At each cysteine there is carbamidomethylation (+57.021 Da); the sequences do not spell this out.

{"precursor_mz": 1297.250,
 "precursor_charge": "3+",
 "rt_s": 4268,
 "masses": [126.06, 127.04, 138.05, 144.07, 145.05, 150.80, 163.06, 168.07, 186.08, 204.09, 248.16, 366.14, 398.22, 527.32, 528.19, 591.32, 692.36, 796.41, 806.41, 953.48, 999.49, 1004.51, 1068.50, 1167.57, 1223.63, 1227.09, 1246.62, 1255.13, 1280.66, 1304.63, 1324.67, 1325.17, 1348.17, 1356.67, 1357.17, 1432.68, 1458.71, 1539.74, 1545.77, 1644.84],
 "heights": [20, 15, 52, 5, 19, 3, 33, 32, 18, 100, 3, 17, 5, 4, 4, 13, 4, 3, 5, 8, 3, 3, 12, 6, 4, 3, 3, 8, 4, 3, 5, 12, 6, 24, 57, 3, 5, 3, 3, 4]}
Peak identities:
248.16  y(2)+
591.32  y(5)+
692.36  y(6)+
806.41  y(7)+
953.48  y(8)+
1068.50  y(9)+
1167.57  y(10)+
1280.66  y(11)+
398.22  b(3)+
796.41  b(8)+
527.32  y(5)-CH4SO+
1004.51  y(9)-CH4SO+
1324.67  b(13)-H2O+
138.05  HexNAc fragment oxonium
144.07  HexNAc fragment oxonium
168.07  HexNAc-2H2O oxonium
186.08  HexNAc-H2O oxonium
204.09  HexNAc oxonium
366.14  HexHexNAc oxonium
528.19  Hex2HexNAc oxonium
1255.13  Y0++
1356.67  Y1++
1357.17  Y1++ isotope
Peptide candidates: {"FIHGGAN[Glycan:HexNAc2Hex6]VTGFQLVDFNTPM[Oxidation]VTK selected as M+2": "90%"}
Calculated mass: 3886.7228 Da | Backbone bonds with an ion: 10 of 22 | Observed mass: 3888.728 Da (M+2 peak) | Stretches of unproven order: F1-H3, G4-V8, T9-Q12, P19-V21, T22-K23

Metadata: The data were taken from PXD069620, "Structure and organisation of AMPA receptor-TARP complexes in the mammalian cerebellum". Origin (species): Sus scrofa domesticus. The sample: material: cerebellar synaptosome AMPA receptor complexes; treatment: GluA4 nanobody (Nb74) pull-down. Enzyme used for proteolysis: trypsin. MS/MS on Q Exactive Plus, fragmentation by HCD.